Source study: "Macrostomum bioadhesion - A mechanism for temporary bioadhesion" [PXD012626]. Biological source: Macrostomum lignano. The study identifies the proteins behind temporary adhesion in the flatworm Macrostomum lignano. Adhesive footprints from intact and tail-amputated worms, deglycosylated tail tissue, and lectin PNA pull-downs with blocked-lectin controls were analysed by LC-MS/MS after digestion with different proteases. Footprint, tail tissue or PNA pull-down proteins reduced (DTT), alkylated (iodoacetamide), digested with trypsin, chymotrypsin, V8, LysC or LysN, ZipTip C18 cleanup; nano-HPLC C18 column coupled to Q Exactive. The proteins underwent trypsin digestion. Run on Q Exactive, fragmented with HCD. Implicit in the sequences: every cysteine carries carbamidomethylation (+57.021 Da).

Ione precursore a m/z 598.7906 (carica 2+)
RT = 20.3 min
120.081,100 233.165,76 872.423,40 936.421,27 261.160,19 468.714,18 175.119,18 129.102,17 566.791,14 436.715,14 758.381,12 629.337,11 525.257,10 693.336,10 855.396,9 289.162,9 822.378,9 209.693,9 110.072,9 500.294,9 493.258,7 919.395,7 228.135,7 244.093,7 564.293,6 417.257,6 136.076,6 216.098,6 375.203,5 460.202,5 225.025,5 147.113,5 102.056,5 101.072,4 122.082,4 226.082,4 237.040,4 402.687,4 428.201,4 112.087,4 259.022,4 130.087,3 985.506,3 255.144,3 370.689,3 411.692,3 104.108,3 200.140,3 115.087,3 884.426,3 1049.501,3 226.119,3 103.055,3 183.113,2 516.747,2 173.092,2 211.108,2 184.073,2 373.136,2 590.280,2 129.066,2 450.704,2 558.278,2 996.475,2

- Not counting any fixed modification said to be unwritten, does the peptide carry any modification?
  Yes, specifically oxidation on M6.

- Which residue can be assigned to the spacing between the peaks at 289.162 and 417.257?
  Spacing 128.095 -> lysine (K), residue mass 128.095.

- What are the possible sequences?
  FLNEEM(ox)KNR (very strong, 99%)

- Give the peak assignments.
  102.06: imm E; 112.09: imm R-17; 120.08: imm F; 175.12: y1; 200.14: LN-28 internal; 216.10: NE-28 internal; 226.08: NE-18 internal; 228.14: LN internal; 233.17: a2; 244.09: NE internal; 261.16: b2; 289.16: y2; 373.14: NEE internal; 375.20: b3; 402.69: y6-18^2; 411.69: y6^2; 417.26: y3; 436.72: y7-64^2; 460.20: y7-17^2; 468.71: y7^2; 493.26: y8-64^2; 500.29: y4-64; 516.75: y8-17^2; 525.26: y8^2; 564.29: y4; 566.79: precursor-64^2; 590.28: precursor-17^2; 629.34: y5-64; 693.34: y5; 758.38: y6-64; 822.38: y6; 872.42: y7-64; 919.40: y7-17; 936.42: y7; 985.51: y8-64; 1049.50: y8